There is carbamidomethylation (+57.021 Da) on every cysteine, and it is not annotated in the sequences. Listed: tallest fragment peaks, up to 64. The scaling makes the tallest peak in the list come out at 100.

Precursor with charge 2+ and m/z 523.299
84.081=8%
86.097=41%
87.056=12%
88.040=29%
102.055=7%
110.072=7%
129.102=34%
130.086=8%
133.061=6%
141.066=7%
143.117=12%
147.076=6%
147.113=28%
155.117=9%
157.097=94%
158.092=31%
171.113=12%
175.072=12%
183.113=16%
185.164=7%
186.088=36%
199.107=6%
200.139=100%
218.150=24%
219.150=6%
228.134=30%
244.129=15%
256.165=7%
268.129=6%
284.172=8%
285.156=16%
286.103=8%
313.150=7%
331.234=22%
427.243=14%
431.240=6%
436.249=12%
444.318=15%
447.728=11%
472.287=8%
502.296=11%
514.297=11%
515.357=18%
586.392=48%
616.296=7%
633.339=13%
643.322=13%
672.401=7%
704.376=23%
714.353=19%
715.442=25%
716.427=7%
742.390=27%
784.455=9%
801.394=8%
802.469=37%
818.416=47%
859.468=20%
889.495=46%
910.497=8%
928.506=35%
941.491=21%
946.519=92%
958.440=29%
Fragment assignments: y1 (147.113) | y2 (218.150) | y3 (331.234) | y4 (444.318) | y5 (515.357) | y6 (586.392) | y8 (802.469) | y9 (889.495) | y10 (946.519) | b2 (157.097) | b3 (244.129) | y1-NH3 (130.086) | y2-H2O (200.139) | y8-H2O (784.455) | y9-H2O 2+ (436.249) | y10-H2O (928.506) | b4-H2O (313.150) | a2 (129.102) | precursor-H2O 2+ (514.297) | internal SS-CO (147.076) | internal SS (175.072) | internal AAL (256.165) | imm(K-NH3) (84.081) | imm(L/I) (86.097) | imm(E) (102.055)
Candidates:
1. VGSSEAALLAK (confidence 0.99)
Formula: C45H80N12O16
Matched intensity: 56%

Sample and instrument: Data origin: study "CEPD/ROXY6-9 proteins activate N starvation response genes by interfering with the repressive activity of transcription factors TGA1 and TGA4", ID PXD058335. Organism of origin: Arabidopsis thaliana. Recorded for this sample: strain: Col-0; material: root; treatment: biotin 150 µM, 1 h; extract: streptavidin pull-down of biotinylated proteins. Cleavage enzyme: trypsin. Acquired on Q Exactive HF. The peak lists were processed by MaxQuant, which moves fragments of known charge to their 1+ m/z.